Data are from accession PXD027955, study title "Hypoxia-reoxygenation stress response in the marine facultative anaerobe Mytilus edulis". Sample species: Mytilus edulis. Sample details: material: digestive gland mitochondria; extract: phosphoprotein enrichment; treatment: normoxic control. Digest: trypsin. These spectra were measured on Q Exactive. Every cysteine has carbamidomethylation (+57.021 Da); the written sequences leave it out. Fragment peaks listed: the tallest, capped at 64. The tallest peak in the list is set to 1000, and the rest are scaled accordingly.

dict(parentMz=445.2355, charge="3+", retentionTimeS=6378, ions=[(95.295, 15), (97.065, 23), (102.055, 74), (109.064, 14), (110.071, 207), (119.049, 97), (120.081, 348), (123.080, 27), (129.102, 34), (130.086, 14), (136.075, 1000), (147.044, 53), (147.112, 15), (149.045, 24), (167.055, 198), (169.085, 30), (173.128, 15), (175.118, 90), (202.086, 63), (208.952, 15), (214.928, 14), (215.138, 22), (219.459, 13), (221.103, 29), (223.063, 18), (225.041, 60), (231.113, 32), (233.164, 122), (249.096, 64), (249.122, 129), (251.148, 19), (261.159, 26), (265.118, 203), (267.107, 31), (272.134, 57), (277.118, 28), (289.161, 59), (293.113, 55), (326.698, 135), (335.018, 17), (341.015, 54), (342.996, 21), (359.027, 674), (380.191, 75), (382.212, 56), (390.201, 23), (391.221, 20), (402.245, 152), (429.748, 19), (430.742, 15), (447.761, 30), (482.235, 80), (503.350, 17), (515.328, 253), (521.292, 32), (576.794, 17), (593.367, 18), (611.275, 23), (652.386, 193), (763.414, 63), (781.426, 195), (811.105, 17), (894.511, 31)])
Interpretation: YEFLEHLLNR [0.99]
Modifications: none
Formula: C62H92N16O17
Calculated mass: 1332.6826 Da
Matched intensity: 68%
Bond coverage: 8 of 9
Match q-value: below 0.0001
Residues whose order the peaks leave open: Y1-E2
Peak labels: {"175.12": "y1 +R", "289.16": "y2 +N", "402.25": "y3 +L", "515.33": "y4 +L", "652.39": "y5 +H", "326.70": "y5++", "781.43": "y6 +E", "391.22": "y6++", "894.51": "y7 +L", "447.76": "y7++", "521.29": "y8++ +F", "293.11": "b2 +YE", "272.13": "y2-NH3", "763.41": "y6-H2O", "382.21": "y6-H2O++", "265.12": "a2", "233.16": "internal FL-CO", "249.10": "internal EH-H2O", "249.12": "internal EF-CO", "251.15": "internal HL", "261.16": "internal FL", "267.11": "internal EH", "277.12": "internal EF", "380.19": "internal LEH", "390.20": "internal EFL", "102.06": "Imm-E", "110.07": "Imm-H", "120.08": "Imm-F", "136.08": "Imm-Y"}